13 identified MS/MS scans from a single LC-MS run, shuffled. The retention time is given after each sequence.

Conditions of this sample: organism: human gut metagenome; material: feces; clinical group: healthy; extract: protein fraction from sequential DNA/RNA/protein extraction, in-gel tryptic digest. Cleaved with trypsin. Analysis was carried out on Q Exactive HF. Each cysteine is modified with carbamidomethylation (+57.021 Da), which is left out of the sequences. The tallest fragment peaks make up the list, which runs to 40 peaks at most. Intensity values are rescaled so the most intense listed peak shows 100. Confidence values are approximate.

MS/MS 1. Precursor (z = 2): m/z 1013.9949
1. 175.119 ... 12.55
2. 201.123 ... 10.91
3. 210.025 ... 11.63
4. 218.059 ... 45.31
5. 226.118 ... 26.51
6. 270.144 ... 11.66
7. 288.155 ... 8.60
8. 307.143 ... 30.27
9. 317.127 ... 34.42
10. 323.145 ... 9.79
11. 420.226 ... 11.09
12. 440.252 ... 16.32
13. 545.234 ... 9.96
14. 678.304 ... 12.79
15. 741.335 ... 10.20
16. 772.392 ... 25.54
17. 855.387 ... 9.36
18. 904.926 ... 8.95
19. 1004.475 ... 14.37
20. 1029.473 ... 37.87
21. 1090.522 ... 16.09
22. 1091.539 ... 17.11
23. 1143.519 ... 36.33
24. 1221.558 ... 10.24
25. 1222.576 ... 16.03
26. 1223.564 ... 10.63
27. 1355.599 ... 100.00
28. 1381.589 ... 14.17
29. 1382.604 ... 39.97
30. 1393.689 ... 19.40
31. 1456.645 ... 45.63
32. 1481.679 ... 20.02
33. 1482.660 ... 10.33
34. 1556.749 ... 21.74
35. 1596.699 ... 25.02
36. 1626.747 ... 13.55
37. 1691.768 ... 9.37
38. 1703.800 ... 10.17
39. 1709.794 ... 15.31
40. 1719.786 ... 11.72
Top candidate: SLSLGITPDNPCPTGEVNR
Probability: 0.99
Explained peaks: 175.119 (y1), 201.123 (b2), 270.144 (b3-H2O), 288.155 (b3), 440.252 (b5-H2O), 678.304 (y12++), 772.392 (y7), 904.926 (y17-H2O++), 1029.473 (y9), 1143.519 (y10), 1355.599 (y12), 1456.645 (y13), 1626.747 (y15)
tR = 61.1 min

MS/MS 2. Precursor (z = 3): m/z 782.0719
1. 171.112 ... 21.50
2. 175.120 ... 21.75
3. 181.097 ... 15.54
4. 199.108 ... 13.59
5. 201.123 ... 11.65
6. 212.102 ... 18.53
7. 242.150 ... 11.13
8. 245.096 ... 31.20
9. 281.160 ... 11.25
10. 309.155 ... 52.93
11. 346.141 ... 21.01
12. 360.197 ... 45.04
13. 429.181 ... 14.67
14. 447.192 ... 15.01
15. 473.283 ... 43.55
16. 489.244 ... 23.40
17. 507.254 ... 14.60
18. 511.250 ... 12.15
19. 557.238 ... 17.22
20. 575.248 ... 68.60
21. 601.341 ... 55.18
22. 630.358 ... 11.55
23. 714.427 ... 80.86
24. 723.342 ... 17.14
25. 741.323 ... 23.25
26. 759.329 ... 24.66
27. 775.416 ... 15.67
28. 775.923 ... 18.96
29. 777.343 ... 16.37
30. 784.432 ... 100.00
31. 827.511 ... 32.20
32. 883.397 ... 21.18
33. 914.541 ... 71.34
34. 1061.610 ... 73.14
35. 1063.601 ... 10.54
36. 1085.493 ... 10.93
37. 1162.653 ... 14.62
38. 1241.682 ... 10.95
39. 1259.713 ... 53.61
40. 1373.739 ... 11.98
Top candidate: TTPM(ox)TTQPPNPTFSLLQIGQR
Probability: 0.98
Explained peaks: 171.112 (int IG), 175.120 (y1), 181.097 (int TP-H2O), 199.108 (int TP), 201.123 (int SL), 212.102 (int PN), 242.150 (int LQ), 245.096 (int PM(ox)), 309.155 (int PPN), 346.141 (int TPM(ox)), 360.197 (y3), 429.181 (b4-H2O), 447.192 (b4), 473.283 (y4), 507.254 (int PPNPT), 575.248 (int PM(ox)TTQ), 601.341 (y5), 630.358 (y11++), 714.427 (y6), 759.329 (b7-H2O), 775.923 (y14-NH3++), 777.343 (b7), 784.432 (y14++), 827.511 (y7), 914.541 (y8), 1061.610 (y9), 1085.493 (b10), 1162.653 (y10), 1259.713 (y11), 1373.739 (y12)
tR = 79.4 min

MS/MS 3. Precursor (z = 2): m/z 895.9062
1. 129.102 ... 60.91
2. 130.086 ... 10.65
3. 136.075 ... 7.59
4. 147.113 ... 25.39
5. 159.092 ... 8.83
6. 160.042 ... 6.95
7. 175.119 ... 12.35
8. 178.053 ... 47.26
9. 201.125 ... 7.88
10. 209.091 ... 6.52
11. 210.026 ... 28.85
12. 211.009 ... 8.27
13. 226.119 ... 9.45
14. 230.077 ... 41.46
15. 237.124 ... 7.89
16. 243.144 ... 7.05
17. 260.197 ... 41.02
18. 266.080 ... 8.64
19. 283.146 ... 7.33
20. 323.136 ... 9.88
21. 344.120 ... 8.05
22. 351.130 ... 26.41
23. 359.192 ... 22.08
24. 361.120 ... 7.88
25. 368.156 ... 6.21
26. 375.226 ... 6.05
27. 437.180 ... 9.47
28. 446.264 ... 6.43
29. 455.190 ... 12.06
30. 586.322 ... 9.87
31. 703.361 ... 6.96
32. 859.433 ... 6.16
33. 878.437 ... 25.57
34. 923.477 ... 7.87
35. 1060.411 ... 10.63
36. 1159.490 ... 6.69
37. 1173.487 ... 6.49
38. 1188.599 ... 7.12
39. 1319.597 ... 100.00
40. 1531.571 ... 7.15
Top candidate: NDNKPCTEEAWADLK
Probability: 0.99
Explained peaks: 129.102 (y1-H2O), 130.086 (y1-NH3), 147.113 (y1), 159.092 (immonium W), 230.077 (b2), 243.144 (int NK), 260.197 (y2), 344.120 (b3), 375.226 (y3), 446.264 (y4), 455.190 (b4-NH3), 1319.597 (y11)
tR = 44.3 min

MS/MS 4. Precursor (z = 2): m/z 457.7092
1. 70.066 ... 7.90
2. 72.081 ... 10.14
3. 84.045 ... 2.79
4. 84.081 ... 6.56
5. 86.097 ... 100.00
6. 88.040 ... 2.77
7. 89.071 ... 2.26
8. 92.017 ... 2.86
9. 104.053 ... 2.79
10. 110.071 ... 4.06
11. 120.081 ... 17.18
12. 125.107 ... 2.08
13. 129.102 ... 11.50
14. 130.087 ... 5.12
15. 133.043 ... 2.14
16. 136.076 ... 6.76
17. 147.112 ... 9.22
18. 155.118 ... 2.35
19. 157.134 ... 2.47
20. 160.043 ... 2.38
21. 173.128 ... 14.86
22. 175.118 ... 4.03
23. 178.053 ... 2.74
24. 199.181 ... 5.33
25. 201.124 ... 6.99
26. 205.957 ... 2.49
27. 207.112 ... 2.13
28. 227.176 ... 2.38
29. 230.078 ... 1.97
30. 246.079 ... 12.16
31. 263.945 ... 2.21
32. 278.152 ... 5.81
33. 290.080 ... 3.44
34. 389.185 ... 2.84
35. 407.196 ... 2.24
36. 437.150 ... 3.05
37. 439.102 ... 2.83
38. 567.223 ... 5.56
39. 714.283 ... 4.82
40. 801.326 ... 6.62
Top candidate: LSFCEMK
Probability: 0.99
Explained peaks: 84.045 (immonium E-H2O), 84.081 (immonium K-NH3), 86.097 (immonium L/I), 104.053 (immonium M), 120.081 (immonium F), 129.102 (y1-H2O), 130.087 (y1-NH3), 133.043 (immonium C(cam)), 147.112 (y1), 173.128 (a2), 201.124 (b2), 278.152 (y2), 290.080 (int CE), 389.185 (y3-H2O), 407.196 (y3), 437.150 (int FCE), 567.223 (y4), 801.326 (y6)
tR = 41.8 min

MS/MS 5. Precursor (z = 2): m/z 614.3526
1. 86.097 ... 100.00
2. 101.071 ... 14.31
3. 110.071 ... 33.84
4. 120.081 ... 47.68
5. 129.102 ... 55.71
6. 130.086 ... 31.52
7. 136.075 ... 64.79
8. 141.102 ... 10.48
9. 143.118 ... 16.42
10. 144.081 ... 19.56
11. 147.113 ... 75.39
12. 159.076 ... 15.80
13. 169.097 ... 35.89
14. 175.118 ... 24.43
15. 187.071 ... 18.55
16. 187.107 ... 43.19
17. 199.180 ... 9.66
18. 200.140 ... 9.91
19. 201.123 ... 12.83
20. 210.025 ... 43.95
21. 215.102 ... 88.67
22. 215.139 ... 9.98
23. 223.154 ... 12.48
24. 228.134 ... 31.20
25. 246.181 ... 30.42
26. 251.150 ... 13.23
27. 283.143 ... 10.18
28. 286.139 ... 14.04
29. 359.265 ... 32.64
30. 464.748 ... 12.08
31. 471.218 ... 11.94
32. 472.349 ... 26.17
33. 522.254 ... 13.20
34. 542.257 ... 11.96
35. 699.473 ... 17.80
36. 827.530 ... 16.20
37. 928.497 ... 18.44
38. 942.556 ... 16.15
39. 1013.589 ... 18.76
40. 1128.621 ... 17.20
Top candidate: VDAENNIILVK
Probability: 0.99
Explained peaks: 86.097 (immonium L/I), 129.102 (y1-H2O), 130.086 (y1-NH3), 147.113 (y1), 159.076 (int DA-CO), 187.071 (int DA), 187.107 (a2), 200.140 (int NI-CO), 215.102 (b2), 228.134 (int NI), 246.181 (y2), 286.139 (b3), 359.265 (y3), 471.218 (int ENNI), 472.349 (y4), 699.473 (y6), 942.556 (y8), 1013.589 (y9), 1128.621 (y10)
tR = 52.3 min

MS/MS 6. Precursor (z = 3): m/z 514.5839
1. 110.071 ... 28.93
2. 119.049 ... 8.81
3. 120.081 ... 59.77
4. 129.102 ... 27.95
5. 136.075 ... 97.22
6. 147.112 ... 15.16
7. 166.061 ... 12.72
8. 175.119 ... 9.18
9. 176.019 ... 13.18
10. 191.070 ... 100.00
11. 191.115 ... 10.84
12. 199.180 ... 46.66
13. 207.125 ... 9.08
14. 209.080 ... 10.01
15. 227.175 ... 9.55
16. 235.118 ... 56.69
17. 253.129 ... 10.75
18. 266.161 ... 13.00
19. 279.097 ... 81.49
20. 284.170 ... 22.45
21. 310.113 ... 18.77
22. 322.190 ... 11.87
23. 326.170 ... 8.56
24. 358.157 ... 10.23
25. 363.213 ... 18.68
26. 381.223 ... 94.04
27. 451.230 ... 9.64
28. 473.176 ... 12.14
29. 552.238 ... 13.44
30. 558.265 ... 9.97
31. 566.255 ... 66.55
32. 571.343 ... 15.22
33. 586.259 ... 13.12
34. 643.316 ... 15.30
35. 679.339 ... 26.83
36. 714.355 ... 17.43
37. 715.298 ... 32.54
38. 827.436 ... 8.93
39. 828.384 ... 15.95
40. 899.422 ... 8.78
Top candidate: YGDHIELAFDPHK
Probability: 0.99
Explained peaks: 110.071 (immonium H), 120.081 (immonium F), 129.102 (y1-H2O), 136.075 (immonium Y), 147.112 (y1), 191.115 (y3++), 207.125 (int PH-CO), 235.118 (int PH), 266.161 (y2-H2O), 284.170 (y2), 310.113 (int GDH), 358.157 (b6++), 363.213 (y3-H2O), 381.223 (y3), 473.176 (b4), 558.265 (a5), 586.259 (b5), 643.316 (y5), 714.355 (y6), 715.298 (b6), 827.436 (y7), 828.384 (b7), 899.422 (b8)
tR = 46.1 min

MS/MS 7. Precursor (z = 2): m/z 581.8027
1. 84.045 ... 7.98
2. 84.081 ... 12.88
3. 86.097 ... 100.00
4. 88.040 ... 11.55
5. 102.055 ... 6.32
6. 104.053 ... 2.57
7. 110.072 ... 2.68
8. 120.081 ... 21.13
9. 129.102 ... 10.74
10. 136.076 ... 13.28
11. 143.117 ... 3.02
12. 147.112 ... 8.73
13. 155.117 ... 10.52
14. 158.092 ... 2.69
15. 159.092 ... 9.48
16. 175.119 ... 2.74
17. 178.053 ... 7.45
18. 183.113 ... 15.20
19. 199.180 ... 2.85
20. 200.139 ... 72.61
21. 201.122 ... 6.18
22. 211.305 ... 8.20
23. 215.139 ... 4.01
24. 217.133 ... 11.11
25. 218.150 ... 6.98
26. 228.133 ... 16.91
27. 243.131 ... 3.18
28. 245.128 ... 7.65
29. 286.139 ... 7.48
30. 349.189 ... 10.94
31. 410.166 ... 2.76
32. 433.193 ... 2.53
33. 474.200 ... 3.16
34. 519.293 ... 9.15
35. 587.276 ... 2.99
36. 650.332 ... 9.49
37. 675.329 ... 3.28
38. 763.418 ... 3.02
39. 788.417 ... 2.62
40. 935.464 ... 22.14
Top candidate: NLGDIMGLMAK
Probability: 0.99
Explained peaks: 84.081 (immonium K-NH3), 86.097 (immonium L/I), 88.040 (immonium D), 104.053 (immonium M), 129.102 (y1-H2O), 147.112 (y1), 200.139 (a2), 201.122 (y2-NH3), 218.150 (y2), 228.133 (b2), 245.128 (int IM), 286.139 (int LGD), 349.189 (y3), 433.193 (int MGLM), 519.293 (y5), 650.332 (y6), 763.418 (y7), 935.464 (y9)
tR = 82.6 min

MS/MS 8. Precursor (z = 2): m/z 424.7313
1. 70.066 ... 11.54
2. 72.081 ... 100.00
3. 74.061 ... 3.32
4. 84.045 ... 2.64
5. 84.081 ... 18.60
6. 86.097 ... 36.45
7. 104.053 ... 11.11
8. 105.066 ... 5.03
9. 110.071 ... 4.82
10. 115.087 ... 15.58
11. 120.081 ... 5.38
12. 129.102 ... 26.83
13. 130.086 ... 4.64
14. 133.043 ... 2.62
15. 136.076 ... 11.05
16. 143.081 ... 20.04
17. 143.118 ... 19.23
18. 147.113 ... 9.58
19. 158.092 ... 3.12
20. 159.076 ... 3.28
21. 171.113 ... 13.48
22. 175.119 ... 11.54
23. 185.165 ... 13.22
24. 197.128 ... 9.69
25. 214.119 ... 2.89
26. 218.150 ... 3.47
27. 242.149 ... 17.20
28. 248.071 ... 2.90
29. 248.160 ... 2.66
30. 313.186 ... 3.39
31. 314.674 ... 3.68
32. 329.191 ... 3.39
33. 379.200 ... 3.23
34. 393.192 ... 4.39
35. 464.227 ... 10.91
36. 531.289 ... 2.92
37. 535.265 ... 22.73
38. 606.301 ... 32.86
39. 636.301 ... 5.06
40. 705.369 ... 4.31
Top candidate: AAVAAASMR with an M+1 precursor
Probability: 0.85
Other possibilities: VIEQMTK 0.10
Explained peaks (first sequence): 72.081 (immonium V), 104.053 (immonium M), 115.087 (a2), 143.081 (b2), 143.118 (int AV-CO), 158.092 (y1-NH3), 159.076 (int AS), 171.113 (int AV), 175.119 (y1), 214.119 (int AAA), 242.149 (b3), 313.186 (b4), 393.192 (y3), 464.227 (y4), 535.265 (y5), 606.301 (y6), 705.369 (y7)
tR = 18.8 min

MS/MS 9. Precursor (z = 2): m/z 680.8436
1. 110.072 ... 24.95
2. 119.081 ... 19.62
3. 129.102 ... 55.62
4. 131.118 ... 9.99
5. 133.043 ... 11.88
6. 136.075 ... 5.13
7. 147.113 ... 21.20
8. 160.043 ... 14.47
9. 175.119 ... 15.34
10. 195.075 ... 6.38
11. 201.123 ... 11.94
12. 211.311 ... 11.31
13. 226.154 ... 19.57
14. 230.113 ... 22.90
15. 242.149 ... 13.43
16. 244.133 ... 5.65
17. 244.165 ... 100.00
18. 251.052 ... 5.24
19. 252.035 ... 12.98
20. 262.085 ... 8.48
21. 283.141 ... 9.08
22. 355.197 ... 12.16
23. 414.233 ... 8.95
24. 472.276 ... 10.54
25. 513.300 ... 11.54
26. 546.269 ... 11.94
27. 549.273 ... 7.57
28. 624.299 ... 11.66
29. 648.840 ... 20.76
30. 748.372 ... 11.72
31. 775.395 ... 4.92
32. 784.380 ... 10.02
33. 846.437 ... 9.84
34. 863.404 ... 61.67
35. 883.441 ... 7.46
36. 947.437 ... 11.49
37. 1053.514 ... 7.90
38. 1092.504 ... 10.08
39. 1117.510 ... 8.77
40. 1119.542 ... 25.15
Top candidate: IGDKVM(ox)NDVEPK
Probability: 0.99
Explained peaks: 129.102 (y1-H2O), 147.113 (y1), 226.154 (y2-H2O), 244.165 (y2), 355.197 (y3-H2O), 414.233 (b4), 472.276 (y4), 513.300 (b5), 624.299 (y11++), 648.840 (parent-CH4SO++), 784.380 (y7-CH4SO), 947.437 (y8), 1053.514 (b10-CH4SO), 1117.510 (b10)
tR = 21.5 min

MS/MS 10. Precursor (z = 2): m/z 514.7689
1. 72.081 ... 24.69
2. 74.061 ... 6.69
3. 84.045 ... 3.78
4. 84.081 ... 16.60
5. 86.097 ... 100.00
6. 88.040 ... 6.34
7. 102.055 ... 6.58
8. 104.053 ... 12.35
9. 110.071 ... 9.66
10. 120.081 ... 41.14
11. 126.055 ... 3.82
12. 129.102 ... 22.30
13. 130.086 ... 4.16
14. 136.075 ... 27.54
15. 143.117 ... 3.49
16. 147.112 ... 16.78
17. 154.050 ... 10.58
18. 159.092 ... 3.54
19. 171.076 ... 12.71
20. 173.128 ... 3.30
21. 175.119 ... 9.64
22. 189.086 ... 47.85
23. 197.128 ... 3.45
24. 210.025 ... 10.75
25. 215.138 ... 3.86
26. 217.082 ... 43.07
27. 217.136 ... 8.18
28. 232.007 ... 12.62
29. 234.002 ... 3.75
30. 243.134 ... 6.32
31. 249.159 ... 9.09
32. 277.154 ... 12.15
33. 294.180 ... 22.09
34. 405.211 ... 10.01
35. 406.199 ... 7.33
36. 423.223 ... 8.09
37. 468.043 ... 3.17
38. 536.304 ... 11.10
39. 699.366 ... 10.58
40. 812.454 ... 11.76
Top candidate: SELYLEFK
Probability: 0.99
Explained peaks: 84.045 (immonium E-H2O), 84.081 (immonium K-NH3), 86.097 (immonium L/I), 102.055 (immonium E), 120.081 (immonium F), 129.102 (y1-H2O), 130.086 (y1-NH3), 136.075 (immonium Y), 147.112 (y1), 189.086 (a2), 215.138 (int EL-CO), 217.082 (b2), 243.134 (int EL), 277.154 (y2-NH3), 294.180 (y2), 405.211 (y3-H2O), 406.199 (y3-NH3), 423.223 (y3), 536.304 (y4), 699.366 (y5), 812.454 (y6)
tR = 60.5 min

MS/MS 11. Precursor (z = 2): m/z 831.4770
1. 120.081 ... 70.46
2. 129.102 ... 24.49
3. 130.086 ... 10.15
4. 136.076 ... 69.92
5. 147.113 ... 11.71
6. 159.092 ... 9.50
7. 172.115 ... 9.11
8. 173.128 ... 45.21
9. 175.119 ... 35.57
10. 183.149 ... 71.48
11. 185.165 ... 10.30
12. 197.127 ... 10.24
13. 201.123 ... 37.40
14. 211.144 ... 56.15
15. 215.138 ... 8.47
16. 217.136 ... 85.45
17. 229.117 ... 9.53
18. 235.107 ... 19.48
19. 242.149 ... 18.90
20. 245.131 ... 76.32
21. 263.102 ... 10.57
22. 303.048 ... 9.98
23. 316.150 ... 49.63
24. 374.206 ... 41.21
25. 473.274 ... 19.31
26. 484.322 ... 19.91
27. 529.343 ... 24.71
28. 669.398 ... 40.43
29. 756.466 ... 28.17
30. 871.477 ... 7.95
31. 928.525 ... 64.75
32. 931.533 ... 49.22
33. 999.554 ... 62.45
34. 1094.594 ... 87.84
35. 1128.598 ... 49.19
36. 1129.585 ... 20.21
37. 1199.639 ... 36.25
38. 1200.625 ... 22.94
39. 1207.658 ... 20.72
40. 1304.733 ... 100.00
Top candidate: MILPIYVYGQPVLR
Probability: 0.99
Explained peaks: 136.076 (immonium Y), 175.119 (y1), 217.136 (a2), 245.131 (b2), 374.206 (int PIY), 473.274 (int PIYV), 484.322 (y4), 669.398 (y6), 931.533 (y8), 1094.594 (y9), 1304.733 (y11)
Likely also present: SLDFAEAGDNIGALLR [z=2] - 201.123 (b2), 316.150 (b3), 529.343 (y5), 756.466 (y7), 928.525 (y9), 999.554 (y10), 1128.598 (y11), 1199.639 (y12)
tR = 93.1 min

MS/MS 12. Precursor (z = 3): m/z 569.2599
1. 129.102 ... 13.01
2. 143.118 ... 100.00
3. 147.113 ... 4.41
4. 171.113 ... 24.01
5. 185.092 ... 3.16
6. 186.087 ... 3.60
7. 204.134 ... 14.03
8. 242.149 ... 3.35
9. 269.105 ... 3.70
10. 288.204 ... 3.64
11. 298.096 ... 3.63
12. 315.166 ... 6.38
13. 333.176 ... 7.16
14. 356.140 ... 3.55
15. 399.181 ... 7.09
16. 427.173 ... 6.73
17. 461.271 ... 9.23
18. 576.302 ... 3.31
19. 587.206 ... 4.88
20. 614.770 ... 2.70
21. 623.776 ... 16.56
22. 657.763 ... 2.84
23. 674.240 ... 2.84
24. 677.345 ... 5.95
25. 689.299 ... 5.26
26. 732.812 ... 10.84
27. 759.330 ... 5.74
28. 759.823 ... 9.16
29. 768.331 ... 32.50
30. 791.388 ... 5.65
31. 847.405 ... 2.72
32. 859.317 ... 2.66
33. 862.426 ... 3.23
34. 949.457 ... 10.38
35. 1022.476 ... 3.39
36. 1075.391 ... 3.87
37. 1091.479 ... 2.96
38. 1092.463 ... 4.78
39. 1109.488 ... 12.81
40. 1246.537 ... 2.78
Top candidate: GIASMHCSANTDKEGK
Probability: 0.99
Explained peaks: 129.102 (y1-H2O), 143.118 (a2), 147.113 (y1), 171.113 (b2), 186.087 (int AN), 204.134 (y2), 242.149 (b3), 269.105 (int MH), 298.096 (int HC), 315.166 (y3-H2O), 333.176 (y3), 356.140 (int SMH), 427.173 (int ASMH), 461.271 (y4), 576.302 (y5), 614.770 (y11-H2O++), 623.776 (y11++), 677.345 (y6), 689.299 (y12++), 732.812 (y13++), 759.330 (y14-H2O++), 759.823 (y14-NH3++), 768.331 (y14++), 791.388 (y7), 862.426 (y8), 949.457 (y9), 1091.479 (y10-H2O), 1092.463 (y10-NH3), 1109.488 (y10), 1246.537 (y11)
tR = 15.2 min

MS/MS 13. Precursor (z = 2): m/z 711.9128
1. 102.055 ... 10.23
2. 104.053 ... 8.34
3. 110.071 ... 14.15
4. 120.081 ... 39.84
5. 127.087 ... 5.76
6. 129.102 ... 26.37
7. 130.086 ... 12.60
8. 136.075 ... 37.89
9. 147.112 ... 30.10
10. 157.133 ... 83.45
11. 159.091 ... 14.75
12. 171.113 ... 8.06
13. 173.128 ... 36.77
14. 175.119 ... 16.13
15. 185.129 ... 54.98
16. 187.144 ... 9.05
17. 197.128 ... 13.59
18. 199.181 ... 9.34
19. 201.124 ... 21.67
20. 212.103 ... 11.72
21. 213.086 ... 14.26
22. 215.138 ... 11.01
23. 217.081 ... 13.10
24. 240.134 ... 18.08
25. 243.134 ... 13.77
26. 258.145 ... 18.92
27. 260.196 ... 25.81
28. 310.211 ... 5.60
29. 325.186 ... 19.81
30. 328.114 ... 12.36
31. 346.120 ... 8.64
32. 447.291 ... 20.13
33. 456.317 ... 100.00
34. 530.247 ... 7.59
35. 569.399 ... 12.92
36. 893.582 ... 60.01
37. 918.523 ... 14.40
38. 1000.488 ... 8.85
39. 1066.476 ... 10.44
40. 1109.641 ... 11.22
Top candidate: ALEDTPNLLPVLK
Probability: 0.99
Explained peaks: 102.055 (immonium E), 129.102 (y1-H2O), 130.086 (y1-NH3), 147.112 (y1), 157.133 (a2), 185.129 (b2), 197.128 (int PV), 212.103 (int PN), 215.138 (int LE-CO), 217.081 (int DT), 243.134 (int LE), 260.196 (y2), 310.211 (int LPV), 325.186 (int PNL), 447.291 (y8++), 456.317 (y4), 530.247 (b5), 569.399 (y5), 893.582 (y8), 1109.641 (y10)
tR = 78.0 min